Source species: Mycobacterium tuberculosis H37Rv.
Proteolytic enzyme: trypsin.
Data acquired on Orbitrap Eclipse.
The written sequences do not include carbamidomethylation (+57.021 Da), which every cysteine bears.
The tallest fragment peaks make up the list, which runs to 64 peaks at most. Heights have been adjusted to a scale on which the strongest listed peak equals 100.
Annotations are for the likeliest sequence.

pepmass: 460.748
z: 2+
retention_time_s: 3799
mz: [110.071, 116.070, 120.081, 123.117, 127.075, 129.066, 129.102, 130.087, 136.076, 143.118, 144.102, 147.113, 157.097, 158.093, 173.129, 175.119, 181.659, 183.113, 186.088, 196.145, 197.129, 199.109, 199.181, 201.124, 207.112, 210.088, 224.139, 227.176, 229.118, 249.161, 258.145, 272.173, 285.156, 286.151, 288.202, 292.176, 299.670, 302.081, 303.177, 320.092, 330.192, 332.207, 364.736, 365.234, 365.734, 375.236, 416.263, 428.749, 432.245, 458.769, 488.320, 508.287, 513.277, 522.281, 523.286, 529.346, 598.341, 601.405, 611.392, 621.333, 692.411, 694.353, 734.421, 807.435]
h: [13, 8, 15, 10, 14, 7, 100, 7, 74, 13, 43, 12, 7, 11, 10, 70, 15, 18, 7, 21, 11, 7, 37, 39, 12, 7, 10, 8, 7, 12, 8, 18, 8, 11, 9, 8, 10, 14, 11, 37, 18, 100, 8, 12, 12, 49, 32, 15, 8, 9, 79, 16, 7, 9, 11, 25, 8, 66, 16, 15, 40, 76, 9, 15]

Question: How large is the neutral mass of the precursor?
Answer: Take the m/z, subtract 1.00728, multiply what remains by 2, and you get 919.481 Da.

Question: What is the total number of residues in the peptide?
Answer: 8 residues in total.

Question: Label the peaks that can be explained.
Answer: y1 +R (175.119), y2 +L (288.202), y3 +S (375.236), y4 +I (488.320), y5 +I (601.405), b3 +DGM(+15.99) (320.092), y1-NH3 (158.093), b3-H2O (302.081), prec-CH4SO++ (428.749)

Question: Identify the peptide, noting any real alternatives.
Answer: DGM(+15.99)IISLR
ID confidence: secure, 99%
Runners-up: none in contention

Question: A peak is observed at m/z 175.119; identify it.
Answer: The peak at m/z 175.119 belongs to y1, i.e. the last residue (R), charge 1+.

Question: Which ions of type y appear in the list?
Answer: y1, y2, y3, y4 and y5.

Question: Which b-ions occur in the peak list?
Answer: b3.